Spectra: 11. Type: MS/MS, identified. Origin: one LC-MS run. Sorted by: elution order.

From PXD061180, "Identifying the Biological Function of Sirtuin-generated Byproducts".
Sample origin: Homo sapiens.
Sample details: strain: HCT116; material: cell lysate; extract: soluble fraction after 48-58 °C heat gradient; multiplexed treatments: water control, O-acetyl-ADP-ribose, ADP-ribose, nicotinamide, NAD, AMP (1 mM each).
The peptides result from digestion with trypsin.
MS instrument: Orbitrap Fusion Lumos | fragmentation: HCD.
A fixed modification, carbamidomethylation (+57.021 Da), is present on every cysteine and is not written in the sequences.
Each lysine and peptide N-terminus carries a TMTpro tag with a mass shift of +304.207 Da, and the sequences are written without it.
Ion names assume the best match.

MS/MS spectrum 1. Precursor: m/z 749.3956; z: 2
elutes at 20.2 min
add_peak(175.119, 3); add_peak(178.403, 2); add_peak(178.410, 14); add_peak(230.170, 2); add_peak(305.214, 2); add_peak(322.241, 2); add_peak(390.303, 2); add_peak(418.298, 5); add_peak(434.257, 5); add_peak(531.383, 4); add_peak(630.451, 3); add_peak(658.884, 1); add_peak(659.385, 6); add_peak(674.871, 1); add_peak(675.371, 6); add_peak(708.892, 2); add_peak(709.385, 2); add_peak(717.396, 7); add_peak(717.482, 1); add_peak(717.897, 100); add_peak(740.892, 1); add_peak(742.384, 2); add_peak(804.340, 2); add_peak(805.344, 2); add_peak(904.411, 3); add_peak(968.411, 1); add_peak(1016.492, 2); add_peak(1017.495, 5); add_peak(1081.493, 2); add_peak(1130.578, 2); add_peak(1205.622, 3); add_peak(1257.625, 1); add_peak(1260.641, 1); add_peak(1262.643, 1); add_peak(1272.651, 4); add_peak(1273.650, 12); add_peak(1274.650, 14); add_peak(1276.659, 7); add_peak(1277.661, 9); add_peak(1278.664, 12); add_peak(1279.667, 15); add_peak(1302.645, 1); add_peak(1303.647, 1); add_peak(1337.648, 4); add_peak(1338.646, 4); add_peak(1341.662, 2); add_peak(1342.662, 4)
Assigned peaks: 175.12 is y1; 305.21 is tag ion; 390.30 is a1; 418.30 is b1; 531.38 is b2; 630.45 is b3; 717.40 is prec-CH4SO^2+; 717.48 is b4; 804.34 is y7-CH4SO; 1016.49 is y9-CH4SO
Putative peptide: LLVSM[Oxidation]CQGNR (strong, 90%)
PTMs: oxidation on M5; Order not fixed by the main ion series: M5-N9

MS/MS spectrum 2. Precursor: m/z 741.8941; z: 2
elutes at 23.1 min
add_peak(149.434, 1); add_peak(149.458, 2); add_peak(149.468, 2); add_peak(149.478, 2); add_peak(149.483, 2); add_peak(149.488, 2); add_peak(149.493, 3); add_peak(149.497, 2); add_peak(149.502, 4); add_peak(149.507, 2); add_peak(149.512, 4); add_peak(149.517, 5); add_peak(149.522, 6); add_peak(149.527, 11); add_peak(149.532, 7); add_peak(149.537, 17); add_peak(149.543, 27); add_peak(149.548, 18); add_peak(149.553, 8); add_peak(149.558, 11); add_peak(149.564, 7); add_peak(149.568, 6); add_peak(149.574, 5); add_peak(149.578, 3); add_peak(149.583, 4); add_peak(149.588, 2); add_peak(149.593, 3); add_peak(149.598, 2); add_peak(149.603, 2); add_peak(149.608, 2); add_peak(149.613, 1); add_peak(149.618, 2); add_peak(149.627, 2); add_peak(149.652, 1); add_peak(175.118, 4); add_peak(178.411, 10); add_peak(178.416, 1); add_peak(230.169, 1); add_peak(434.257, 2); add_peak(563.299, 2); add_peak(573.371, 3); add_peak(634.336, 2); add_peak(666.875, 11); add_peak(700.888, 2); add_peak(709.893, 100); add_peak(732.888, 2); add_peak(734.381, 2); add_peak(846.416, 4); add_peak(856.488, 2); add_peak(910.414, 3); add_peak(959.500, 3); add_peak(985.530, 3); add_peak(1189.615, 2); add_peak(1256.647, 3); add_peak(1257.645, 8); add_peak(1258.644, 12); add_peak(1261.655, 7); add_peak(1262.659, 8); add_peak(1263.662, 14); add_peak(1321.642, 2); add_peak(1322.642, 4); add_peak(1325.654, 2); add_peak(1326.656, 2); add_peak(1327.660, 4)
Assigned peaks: 175.12 is y1; 434.26 is b1; 563.30 is b2; 573.37 is y5; 634.34 is b3; 709.89 is prec-CH4SO^2+; 732.89 is prec-H2O^2+; 846.42 is b5-CH4SO; 856.49 is y8-CH4SO; 910.41 is b5; 959.50 is b6-CH4SO; 985.53 is y9-CH4SO
Putative peptide: EEAM[Oxidation]EILTAR (strong, 90%)
PTMs: oxidation on M4; Order not fixed by the main ion series: M4-E5, I6-A9

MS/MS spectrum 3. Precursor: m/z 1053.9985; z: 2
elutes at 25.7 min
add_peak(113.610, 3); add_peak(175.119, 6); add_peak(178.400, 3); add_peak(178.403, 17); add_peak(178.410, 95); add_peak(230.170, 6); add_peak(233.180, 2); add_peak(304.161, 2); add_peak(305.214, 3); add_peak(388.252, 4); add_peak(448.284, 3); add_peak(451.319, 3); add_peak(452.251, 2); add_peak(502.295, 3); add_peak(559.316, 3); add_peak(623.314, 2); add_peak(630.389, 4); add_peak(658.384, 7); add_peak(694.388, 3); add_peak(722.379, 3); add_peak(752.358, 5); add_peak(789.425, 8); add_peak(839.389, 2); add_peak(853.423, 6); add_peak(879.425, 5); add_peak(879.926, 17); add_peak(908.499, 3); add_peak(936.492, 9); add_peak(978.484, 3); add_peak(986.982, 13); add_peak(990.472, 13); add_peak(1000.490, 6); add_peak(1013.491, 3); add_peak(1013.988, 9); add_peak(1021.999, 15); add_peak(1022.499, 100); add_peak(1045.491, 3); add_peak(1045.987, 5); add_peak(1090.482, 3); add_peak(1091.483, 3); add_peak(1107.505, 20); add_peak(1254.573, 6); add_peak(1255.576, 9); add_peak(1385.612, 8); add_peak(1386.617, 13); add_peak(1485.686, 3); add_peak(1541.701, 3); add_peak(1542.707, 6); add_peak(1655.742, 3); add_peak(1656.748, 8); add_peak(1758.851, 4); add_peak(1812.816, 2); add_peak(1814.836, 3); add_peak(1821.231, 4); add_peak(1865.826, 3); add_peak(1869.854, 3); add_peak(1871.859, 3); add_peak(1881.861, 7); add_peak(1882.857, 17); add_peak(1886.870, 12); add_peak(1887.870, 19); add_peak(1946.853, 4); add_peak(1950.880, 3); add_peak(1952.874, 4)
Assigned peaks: 175.12 is y1; 304.16 is y2; 305.21 is tag ion; 452.25 is b1; 502.30 is b2-CH4SO; 559.32 is b3-CH4SO; 623.31 is b3; 658.38 is b4-CH4SO; 694.39 is a4; 722.38 is b4; 752.36 is y6; 789.43 is b5-CH4SO; 839.39 is y7; 853.42 is b5; 936.49 is b6-CH4SO; 1000.49 is b6; 1022.00 is prec-CH4SO^2+; 1045.49 is prec-NH3^2+; 1045.99 is prec-NH3^2+ iso1; 1090.48 is y10-NH3; 1091.48 is y10-NH3 iso1; 1107.51 is y10; 1254.57 is y11; 1385.61 is y12; 1541.70 is y14; 1655.74 is y15
Putative peptide: M[Oxidation]NGVMFPGNSPSYTER (strong, 90%)
PTMs: oxidation on M1; Order not fixed by the main ion series: P7-N9, P11-T14

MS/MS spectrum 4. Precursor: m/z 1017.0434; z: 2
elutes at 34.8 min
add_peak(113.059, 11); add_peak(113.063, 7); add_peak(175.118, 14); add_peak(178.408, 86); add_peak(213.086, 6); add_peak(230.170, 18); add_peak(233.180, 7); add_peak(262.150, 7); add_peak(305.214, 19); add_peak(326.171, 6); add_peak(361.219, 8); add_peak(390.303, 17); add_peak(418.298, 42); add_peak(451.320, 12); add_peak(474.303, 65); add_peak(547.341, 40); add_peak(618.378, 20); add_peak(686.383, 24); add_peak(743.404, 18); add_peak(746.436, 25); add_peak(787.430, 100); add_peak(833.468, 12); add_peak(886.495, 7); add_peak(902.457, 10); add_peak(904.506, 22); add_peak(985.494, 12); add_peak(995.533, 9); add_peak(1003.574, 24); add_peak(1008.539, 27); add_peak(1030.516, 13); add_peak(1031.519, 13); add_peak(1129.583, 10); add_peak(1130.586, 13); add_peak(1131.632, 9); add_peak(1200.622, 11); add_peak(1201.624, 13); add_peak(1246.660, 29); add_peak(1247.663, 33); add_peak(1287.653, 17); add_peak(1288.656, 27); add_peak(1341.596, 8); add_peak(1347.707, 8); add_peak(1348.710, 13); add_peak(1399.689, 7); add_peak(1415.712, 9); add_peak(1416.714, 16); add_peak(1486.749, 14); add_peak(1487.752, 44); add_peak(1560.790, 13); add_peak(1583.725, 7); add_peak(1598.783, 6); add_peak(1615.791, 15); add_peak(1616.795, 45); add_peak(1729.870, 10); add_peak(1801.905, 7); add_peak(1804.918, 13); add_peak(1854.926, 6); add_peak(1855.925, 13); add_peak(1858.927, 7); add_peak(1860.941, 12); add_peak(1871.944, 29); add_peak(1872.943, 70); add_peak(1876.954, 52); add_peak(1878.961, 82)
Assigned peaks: 175.12 is y1; 213.09 is internal-PD; 262.15 is y2; 305.21 is tag ion; 326.17 is internal-PDI; 361.22 is y3; 390.30 is a1; 418.30 is b1; 474.30 is y4; 547.34 is b2; 618.38 is b3; 686.38 is y6; 746.44 is b4; 787.43 is y7; 833.47 is b5; 886.50 is b6-H2O; 902.46 is y8; 904.51 is b6; 1003.57 is b7; 1008.54 is prec-NH3^2+; 1030.52 is y9; 1031.52 is y9 iso1; 1129.58 is y10; 1130.59 is y10 iso1; 1131.63 is b8; 1200.62 is y11; 1201.62 is y11 iso1; 1246.66 is b9; 1247.66 is b9 iso1; 1287.65 is y12; 1347.71 is b10; 1415.71 is y13; 1486.75 is y14; 1615.79 is y15
Putative peptide: LEAQSAVQDTPDIVSR (very strong, 99%)
PTMs: only the fixed ones; Order not fixed by the main ion series: P11-D12

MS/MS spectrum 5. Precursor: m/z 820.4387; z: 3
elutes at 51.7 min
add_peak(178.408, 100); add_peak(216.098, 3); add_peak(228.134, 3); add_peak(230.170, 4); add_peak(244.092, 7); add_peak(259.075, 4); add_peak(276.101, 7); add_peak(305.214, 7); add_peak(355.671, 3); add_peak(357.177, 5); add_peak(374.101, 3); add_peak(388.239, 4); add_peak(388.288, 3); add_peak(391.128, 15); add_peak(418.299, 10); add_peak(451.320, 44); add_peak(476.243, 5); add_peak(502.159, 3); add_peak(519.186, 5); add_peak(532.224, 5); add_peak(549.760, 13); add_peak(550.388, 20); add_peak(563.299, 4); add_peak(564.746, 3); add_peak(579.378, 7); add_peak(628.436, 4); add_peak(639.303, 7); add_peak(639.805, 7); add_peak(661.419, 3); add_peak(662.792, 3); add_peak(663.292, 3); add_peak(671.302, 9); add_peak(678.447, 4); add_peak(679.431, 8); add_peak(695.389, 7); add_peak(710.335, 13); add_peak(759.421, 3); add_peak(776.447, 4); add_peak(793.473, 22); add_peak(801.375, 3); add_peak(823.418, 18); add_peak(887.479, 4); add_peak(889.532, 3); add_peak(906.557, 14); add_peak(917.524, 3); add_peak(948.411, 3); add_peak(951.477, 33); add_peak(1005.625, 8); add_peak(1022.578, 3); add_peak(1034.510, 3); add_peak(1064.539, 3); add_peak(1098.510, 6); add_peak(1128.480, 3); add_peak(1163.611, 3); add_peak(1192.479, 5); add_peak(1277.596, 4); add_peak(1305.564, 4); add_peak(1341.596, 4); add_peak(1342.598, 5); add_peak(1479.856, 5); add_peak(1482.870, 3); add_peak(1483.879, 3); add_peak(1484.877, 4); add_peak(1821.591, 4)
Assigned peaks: 305.21 is tag ion; 357.18 is internal-QDI; 388.24 is y4-H2O^2+; 391.13 is internal-M[Oxidation]QD; 451.32 is y1; 519.19 is internal-QM[Oxidation]QD; 550.39 is y2; 563.30 is b2; 661.42 is y3-H2O; 679.43 is y3; 710.34 is b3; 759.42 is b4-CH4SO; 776.45 is y4-NH3; 793.47 is y4; 823.42 is b4; 887.48 is b5-CH4SO; 889.53 is y5-NH3; 906.56 is y5; 951.48 is b5; 1005.63 is y6; 1034.51 is b6-CH4SO; 1098.51 is b6; 1277.60 is b8-CH4SO; 1341.60 is b8; 1342.60 is b8 iso1
Putative peptide: EEM[Oxidation]LQM[Oxidation]QDIVLNEVK (very strong, 99%)
PTMs: oxidation on M3 and oxidation on M6; Order not fixed by the main ion series: E1-E2, Q7-D8

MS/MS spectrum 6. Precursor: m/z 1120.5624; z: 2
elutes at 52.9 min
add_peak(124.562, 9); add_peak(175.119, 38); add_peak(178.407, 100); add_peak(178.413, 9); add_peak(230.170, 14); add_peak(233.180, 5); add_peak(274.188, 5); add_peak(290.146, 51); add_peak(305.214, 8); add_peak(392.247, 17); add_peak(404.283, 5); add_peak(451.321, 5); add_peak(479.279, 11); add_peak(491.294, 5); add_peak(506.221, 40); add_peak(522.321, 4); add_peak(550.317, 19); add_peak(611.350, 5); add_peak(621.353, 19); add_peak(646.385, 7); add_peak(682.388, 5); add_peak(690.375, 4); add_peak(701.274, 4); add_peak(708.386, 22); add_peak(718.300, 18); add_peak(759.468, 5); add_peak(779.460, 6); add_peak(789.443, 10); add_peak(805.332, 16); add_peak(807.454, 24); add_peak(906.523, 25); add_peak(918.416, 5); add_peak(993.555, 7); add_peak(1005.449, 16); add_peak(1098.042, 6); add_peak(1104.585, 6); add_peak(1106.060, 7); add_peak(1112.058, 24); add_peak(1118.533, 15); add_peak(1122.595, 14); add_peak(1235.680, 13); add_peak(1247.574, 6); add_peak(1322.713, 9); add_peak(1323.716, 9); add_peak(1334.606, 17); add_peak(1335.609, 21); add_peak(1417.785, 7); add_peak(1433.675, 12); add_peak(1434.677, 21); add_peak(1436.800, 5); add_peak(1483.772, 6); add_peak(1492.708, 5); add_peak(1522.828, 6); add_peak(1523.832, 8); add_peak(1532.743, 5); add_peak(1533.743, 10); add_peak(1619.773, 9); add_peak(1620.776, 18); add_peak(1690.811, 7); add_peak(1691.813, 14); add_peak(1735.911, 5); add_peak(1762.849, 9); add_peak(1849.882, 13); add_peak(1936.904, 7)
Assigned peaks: 175.12 is y1; 290.15 is y2; 305.21 is tag ion; 392.25 is b1; 479.28 is b2; 506.22 is y4; 522.32 is a3; 550.32 is b3; 621.35 is b4; 690.38 is b5-H2O; 701.27 is y6-NH3; 708.39 is b5; 718.30 is y6; 779.46 is a6; 789.44 is b6-H2O; 805.33 is y7; 807.45 is b6; 906.52 is b7; 918.42 is y8; 993.56 is b8; 1005.45 is y9; 1104.59 is b9-H2O; 1112.06 is prec-NH3^2+; 1118.53 is y10; 1122.60 is b9; 1235.68 is b10; 1247.57 is y11; 1322.71 is b11; 1323.72 is b11 iso1; 1334.61 is y12; 1335.61 is y12 iso1; 1417.79 is b12-H2O; 1433.68 is y13; 1434.68 is y13 iso1; 1522.83 is b13; 1523.83 is b13 iso1; 1532.74 is y14; 1619.77 is y15; 1690.81 is y16; 1691.81 is y16 iso1
Putative peptide: SSAASVVSEISLSPDTDDR (very strong, 99%)
PTMs: only the fixed ones; Order not fixed by the main ion series: P14-D15, T16-D17

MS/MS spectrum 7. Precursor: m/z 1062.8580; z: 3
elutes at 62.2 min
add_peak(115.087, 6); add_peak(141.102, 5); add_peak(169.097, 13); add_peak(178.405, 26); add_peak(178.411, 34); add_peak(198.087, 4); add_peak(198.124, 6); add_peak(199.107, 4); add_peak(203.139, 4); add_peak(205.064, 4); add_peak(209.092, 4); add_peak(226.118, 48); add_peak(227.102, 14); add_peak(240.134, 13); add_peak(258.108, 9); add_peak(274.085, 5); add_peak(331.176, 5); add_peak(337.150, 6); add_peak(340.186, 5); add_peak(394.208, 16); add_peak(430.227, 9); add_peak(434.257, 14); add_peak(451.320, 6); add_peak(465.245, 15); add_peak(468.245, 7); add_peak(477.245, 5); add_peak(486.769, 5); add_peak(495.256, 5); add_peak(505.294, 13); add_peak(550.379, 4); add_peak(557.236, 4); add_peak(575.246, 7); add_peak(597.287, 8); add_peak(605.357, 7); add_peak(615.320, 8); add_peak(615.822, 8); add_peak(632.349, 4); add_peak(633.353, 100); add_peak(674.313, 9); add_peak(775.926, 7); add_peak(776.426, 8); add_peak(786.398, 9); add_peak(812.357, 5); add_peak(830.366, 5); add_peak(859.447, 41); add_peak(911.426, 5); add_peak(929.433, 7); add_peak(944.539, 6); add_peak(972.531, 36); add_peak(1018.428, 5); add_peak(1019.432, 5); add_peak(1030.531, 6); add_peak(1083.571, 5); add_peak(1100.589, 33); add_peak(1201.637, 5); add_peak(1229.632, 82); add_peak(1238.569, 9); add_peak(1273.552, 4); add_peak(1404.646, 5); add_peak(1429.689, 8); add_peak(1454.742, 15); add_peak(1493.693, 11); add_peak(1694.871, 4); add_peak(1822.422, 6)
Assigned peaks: 141.10 is internal-PA-CO; 169.10 is internal-PA; 198.12 is internal-QP-CO; 199.11 is internal-TP; 203.14 is y2; 205.06 is internal-M[Oxidation]G; 209.09 is internal-PE-H2O; 226.12 is internal-QP; 227.10 is internal-PE; 240.13 is internal-PAA; 258.11 is internal-QE; 340.19 is internal-PEL; 394.21 is internal-PQPA; 434.26 is b1; 465.25 is internal-PQPAA; 468.25 is internal-QPEL; 495.26 is internal-PAAPGT; 505.29 is b2; 575.25 is internal-PGGFSE; 597.29 is internal-PELQE; 605.36 is a3; 633.35 is b3; 859.45 is b5; 944.54 is a6; 972.53 is b6; 1083.57 is b7-NH3; 1100.59 is b7; 1201.64 is a8; 1229.63 is b8; 1238.57 is y13; 1429.69 is y16-CH4SO; 1454.74 is b10; 1493.69 is y16
Putative peptide: EAQPELQEPQPAAPGTPGGFSEVM[Oxidation]GSALA (strong, 90%)
PTMs: oxidation on M24; Order not fixed by the main ion series: P4-E5, P9-Q10, P11-A13, P14-T16, P17-A27, L28-A29

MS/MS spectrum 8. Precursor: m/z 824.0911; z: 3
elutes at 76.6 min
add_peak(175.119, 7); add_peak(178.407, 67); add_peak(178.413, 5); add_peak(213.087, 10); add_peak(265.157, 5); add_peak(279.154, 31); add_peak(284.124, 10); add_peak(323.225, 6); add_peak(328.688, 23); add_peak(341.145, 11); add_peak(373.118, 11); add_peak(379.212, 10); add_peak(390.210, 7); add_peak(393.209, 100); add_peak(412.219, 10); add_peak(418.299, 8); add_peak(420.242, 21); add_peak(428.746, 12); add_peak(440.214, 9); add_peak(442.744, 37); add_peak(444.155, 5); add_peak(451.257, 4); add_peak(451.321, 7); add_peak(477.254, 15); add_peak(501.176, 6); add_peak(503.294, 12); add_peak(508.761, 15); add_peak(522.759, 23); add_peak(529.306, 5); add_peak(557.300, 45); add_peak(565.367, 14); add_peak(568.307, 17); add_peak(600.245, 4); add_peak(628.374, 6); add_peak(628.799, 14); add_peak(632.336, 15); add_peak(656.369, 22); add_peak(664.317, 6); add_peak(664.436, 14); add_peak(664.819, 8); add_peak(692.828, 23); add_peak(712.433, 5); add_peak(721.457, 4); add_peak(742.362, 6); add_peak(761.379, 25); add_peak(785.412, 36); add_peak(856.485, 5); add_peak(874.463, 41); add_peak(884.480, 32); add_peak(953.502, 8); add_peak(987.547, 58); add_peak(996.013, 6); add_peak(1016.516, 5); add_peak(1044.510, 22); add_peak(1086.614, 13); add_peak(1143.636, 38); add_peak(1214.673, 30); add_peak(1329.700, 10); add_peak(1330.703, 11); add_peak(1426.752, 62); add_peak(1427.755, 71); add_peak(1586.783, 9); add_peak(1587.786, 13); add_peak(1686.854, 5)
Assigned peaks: 175.12 is y1; 213.09 is internal-PD; 279.15 is b2^2+; 284.12 is internal-PDA; 328.69 is b3^2+; 341.15 is internal-PDAG; 373.12 is internal-CPD; 390.21 is y3; 393.21 is b4^2+; 420.24 is b1; 440.21 is internal-PDAGV; 442.74 is b5^2+; 444.16 is internal-CPDA; 503.29 is y4; 522.76 is b6^2+; 529.31 is a2; 557.30 is b2; 628.37 is a3; 628.80 is b8^2+; 632.34 is y5; 656.37 is b3; 664.32 is b9^2+; 664.82 is b9^2+ iso1; 692.83 is b10^2+; 742.36 is b11^2+; 761.38 is y6; 785.41 is b4; 856.49 is a5; 874.46 is y7; 884.48 is b5; 987.55 is y8; 1016.52 is a6; 1044.51 is b6; 1086.61 is y9; 1143.64 is y10; 1214.67 is y11; 1329.70 is y12; 1330.70 is y12 iso1; 1426.75 is y13; 1427.76 is y13 iso1; 1586.78 is y14; 1587.79 is y14 iso1
Putative peptide: DHVEVCPDAGVIIEELSQR (very strong, 99%)
PTMs: only the fixed ones; Order not fixed by the main ion series: S17-Q18

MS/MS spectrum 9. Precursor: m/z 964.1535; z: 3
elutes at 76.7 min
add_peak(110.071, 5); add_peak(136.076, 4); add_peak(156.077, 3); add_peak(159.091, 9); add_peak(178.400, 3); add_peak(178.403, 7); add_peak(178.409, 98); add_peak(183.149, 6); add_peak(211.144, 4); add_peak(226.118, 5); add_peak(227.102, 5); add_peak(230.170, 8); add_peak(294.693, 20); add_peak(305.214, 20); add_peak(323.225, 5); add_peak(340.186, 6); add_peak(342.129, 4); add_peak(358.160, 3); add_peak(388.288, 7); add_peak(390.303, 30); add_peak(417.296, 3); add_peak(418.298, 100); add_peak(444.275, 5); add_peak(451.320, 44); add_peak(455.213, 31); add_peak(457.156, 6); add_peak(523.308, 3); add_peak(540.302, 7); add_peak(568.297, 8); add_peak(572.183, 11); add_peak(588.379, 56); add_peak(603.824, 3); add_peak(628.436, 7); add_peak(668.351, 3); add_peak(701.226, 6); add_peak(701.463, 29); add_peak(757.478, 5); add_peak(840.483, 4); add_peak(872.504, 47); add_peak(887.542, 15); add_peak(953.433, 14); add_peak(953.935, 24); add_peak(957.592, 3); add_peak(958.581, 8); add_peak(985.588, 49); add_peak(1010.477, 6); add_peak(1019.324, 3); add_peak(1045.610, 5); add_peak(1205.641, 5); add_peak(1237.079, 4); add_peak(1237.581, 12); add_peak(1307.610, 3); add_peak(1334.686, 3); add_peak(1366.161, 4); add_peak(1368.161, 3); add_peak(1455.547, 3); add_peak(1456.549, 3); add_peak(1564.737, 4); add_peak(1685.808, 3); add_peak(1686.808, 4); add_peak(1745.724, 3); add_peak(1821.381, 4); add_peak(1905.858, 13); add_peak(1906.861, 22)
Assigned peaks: 110.07 is immonium H; 159.09 is immonium W; 183.15 is internal-PL-CO; 211.14 is internal-PL; 227.10 is internal-PE; 294.69 is y2^2+; 305.21 is tag ion; 340.19 is internal-PLE; 342.13 is internal-PED; 358.16 is internal-LED; 390.30 is a1; 418.30 is b1; 444.28 is y4^2+; 451.32 is y1; 455.21 is internal-PLED; 457.16 is internal-PEDD; 523.31 is y6^2+; 568.30 is internal-PLEDI; 572.18 is internal-PEDDD; 588.38 is y2; 628.44 is b3; 701.23 is internal-PEDDDE; 701.46 is y3; 757.48 is b4; 872.50 is b5; 887.54 is y4; 953.43 is y13^2+; 953.94 is y13^2+ iso1; 957.59 is a6; 958.58 is y5; 985.59 is b6; 1045.61 is y6; 1205.64 is y7; 1237.08 is y18^2+; 1334.69 is y8; 1564.74 is y10; 1685.81 is b12; 1686.81 is b12 iso1; 1905.86 is y13; 1906.86 is y13 iso1
Putative peptide: IPLEDIPEDDDECSAWLHK (very strong, 99%)
PTMs: only the fixed ones; Order not fixed by the main ion series: P2-L3, P7-D9

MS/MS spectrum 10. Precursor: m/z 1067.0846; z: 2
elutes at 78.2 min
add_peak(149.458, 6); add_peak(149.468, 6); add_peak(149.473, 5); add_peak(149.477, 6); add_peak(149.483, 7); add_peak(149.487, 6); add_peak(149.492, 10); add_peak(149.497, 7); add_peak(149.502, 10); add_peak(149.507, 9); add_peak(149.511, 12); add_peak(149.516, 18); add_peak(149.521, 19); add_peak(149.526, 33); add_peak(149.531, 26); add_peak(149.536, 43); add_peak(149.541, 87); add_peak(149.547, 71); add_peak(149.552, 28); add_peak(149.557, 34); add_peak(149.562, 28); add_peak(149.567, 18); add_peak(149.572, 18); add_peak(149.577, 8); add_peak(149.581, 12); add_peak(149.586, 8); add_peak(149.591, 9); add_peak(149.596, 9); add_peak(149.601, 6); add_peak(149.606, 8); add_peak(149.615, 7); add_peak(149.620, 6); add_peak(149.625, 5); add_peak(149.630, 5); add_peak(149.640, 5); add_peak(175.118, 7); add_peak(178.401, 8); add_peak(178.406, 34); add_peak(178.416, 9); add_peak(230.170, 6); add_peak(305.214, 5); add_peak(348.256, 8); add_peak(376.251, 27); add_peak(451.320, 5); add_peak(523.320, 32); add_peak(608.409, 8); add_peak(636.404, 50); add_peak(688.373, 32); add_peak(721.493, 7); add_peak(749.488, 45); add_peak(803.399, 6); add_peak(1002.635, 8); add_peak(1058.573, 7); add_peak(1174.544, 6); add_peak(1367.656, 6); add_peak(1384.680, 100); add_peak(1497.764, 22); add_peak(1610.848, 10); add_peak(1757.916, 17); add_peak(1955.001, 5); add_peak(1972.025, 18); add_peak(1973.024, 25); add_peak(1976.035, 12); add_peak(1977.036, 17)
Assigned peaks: 175.12 is y1; 305.21 is tag ion; 348.26 is a1; 376.25 is b1; 523.32 is b2; 608.41 is a3; 636.40 is b3; 688.37 is y6; 721.49 is a4; 749.49 is b4; 803.40 is y7; 1058.57 is prec-NH3^2+; 1174.54 is y10; 1367.66 is y12-NH3; 1384.68 is y12; 1497.76 is y13; 1610.85 is y14; 1757.92 is y15
Putative peptide: AFLLPLNQEDNTNLAR (very strong, 99%)
PTMs: only the fixed ones; Order not fixed by the main ion series: P5-L6, N7-E9, N11-A15

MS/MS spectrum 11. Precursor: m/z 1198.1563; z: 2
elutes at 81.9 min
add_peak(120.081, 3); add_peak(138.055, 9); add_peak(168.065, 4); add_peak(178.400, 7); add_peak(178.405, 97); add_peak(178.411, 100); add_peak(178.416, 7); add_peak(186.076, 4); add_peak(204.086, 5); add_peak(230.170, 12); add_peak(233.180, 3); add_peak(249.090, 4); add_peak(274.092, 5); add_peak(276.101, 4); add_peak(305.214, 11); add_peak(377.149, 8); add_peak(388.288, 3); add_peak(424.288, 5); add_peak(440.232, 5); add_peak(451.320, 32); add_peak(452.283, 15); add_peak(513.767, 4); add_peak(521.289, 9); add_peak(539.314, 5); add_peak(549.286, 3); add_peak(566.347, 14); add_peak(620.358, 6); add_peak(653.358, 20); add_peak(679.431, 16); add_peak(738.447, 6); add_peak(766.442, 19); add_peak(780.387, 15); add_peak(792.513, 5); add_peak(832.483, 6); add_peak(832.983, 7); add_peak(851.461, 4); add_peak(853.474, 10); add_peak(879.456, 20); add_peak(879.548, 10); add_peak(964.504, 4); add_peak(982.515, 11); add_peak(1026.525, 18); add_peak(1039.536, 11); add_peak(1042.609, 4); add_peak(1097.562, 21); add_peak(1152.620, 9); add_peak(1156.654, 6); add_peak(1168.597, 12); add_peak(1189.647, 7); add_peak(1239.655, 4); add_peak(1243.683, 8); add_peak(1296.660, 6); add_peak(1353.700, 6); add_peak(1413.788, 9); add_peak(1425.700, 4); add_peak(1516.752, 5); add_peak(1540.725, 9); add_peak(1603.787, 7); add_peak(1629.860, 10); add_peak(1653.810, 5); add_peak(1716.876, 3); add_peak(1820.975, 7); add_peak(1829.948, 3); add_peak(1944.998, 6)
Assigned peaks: 120.08 is immonium F; 305.21 is tag ion; 424.29 is a1; 451.32 is y1; 452.28 is b1; 539.31 is b2; 566.35 is y2; 653.36 is b3; 679.43 is y3; 738.45 is a4; 766.44 is b4; 792.51 is y4; 853.47 is b5; 879.55 is y5; 964.50 is b6-H2O; 982.52 is b6; 1039.54 is b7; 1042.61 is y6; 1152.62 is b8; 1156.65 is y7; 1189.65 is prec-NH3^2+; 1239.66 is b9; 1243.68 is y8; 1353.70 is b10; 1413.79 is y10; 1516.75 is b11; 1603.79 is b12; 1629.86 is y12; 1716.88 is b13; 1829.95 is b14; 1945.00 is b15
Putative peptide: FSNISEGLSNYSIIDK (very strong, 99%)
PTMs: only the fixed ones; Order not fixed by the main ion series: none